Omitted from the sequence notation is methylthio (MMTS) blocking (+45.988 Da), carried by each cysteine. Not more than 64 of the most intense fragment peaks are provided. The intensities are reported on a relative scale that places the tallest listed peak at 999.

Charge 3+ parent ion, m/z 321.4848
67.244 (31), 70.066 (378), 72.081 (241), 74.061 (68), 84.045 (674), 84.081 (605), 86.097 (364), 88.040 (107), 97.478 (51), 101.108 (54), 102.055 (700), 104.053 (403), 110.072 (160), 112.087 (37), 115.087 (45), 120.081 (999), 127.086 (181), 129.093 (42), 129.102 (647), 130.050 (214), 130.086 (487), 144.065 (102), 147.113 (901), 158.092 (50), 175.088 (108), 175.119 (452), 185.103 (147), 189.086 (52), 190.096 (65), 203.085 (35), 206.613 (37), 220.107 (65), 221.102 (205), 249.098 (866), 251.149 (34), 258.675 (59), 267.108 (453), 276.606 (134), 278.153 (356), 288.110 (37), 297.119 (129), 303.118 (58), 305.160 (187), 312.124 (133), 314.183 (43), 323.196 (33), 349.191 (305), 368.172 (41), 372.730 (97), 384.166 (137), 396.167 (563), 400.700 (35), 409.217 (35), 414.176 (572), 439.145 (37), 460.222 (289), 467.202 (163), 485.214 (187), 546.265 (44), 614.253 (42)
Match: EHFAEAMK
Confidence in the match: 99%
Calculated mass: 961.4328 Da | Precursor error: -0.2 ppm | Explained intensity: 70% | Cleavages seen: 6 of 7 | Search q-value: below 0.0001 | Protein match: Cell division control protein 48 (CDC48, P25694) | Neutral mass: 961.433 Da | Residues the ladder does not order: E1-H2
Peak identities: imm(F) at 120.081 | y1 at 147.113 | b2-18 at 249.098 | a1 at 102.055 | imm(E-18) at 84.045 | y1-18 at 129.102 | imm(K-17) at 84.081 | b3 at 414.176 | b3-18 at 396.167 | y1-17 at 130.086 | b2 at 267.108 | imm(M) at 104.053 | y2 at 278.153 | y3 at 349.191 | y4-18 at 460.222 | b4 at 485.214 | b4-18 at 467.202 | imm(H) at 110.072 | AM-28 internal at 175.088 | y1^2 at 74.061 | imm(K) at 101.108 | b5 at 614.253 | AM internal at 203.085

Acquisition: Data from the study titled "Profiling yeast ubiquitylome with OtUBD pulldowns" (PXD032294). Sample origin: Saccharomyces cerevisiae. Conditions of this sample: material: whole cell lysate, affinity pulldown eluate; medium: YPD; time: mid-exponential phase. Peptides were generated by digestion with trypsin. Instrument = Q Exactive.